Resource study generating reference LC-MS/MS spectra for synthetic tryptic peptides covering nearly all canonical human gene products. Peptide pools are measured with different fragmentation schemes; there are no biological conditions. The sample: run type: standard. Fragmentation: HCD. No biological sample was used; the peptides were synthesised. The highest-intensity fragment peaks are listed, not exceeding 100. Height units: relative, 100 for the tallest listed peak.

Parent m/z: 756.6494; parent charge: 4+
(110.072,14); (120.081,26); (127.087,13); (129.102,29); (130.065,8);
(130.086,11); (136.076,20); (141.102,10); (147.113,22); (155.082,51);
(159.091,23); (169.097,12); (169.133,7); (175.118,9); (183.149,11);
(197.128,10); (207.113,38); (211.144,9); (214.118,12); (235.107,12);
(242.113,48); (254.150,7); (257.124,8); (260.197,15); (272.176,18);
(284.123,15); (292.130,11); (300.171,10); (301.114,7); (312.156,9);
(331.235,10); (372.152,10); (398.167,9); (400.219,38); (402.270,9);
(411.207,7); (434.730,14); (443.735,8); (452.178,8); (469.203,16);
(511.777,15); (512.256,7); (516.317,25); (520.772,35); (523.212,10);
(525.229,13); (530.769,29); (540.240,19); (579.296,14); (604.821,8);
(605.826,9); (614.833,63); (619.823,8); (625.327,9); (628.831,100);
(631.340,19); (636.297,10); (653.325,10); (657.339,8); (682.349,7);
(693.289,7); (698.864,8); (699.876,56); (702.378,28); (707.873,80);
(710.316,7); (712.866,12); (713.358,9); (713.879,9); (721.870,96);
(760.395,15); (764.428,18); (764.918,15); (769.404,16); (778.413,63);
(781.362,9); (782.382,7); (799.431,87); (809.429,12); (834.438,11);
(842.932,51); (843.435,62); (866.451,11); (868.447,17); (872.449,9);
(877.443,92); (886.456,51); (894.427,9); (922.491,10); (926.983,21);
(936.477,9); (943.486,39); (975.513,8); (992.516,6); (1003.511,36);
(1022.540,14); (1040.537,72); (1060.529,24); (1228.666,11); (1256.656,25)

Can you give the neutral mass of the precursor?
3022.568 Da, calculated as (m/z − 1.00728) × 4.

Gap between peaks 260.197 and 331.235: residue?
The separation is 71.038, consistent with alanine (A) at residue mass 71.037.

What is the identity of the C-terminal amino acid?
Lysine, written K.

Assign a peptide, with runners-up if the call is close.
SFGFTLRGHGPVWIESVLPGSPADNAALK
Estimated probability: 99%

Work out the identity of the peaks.
y1: 147.113
y2: 260.197
y3: 331.235
y4: 402.270
y5: 516.317
y6: 631.340
y7: 702.378
y8: 799.431
y8 2+: 400.219
y9: 886.456
y9 2+: 443.735
y10: 943.486
y11: 1040.537
y11 2+: 520.772
b2: 235.107
b3: 292.130
b5: 540.240
b6: 653.325
b7: 809.429
b8: 866.451
b9: 1003.511
b10: 1060.529
b10 2+: 530.769
b11 2+: 579.296
b12: 1256.656
b12 2+: 628.831
b13 2+: 721.870
b14 2+: 778.413
b15 2+: 842.932
b18 2+: 992.516
y1-H2O: 129.102
y1-NH3: 130.086
y9-H2O: 868.447
y9-H2O 2+: 434.730
y11-NH3 2+: 512.256
b12-H2O 2+: 619.823
b13-H2O 2+: 712.866
b13-NH3 2+: 713.358
b14-H2O 2+: 769.404
b16-H2O 2+: 877.443
b17-H2O 2+: 926.983
a2: 207.113
a9: 975.513
a12: 1228.666
internal-GP-CO: 127.087
internal-PA-CO: 141.102
internal-GP: 155.082
internal-PA: 169.097
internal-PV-CO: 169.133
internal-LP-CO: 183.149
internal-PV: 197.128
internal-LP: 211.144
internal-PGS: 242.113
internal-GPV: 254.150
internal-NAA: 257.124
internal-WI-CO: 272.176
internal-PAD: 284.123
internal-WI: 300.171
internal-ADN: 301.114
internal-ADNA: 372.152
internal-PADN: 398.167
internal-PADNA: 469.203
internal-PGSPAD: 525.229
imm(H): 110.072
imm(F): 120.081
imm(W): 159.091
b15 2+ iso1: 843.435

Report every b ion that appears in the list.
b2, b3, b5, b6, b7, b8, b9, b10, b11, b12, b13, b14, b15 and b18.

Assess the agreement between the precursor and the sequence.
That is an error of +0.7 ppm, since the calculated m/z is 756.6489.

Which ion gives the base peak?
The ion b12 2+ accounts for m/z 628.831: the first 12 residues (SFGFTLRGHGPV), charge 2+.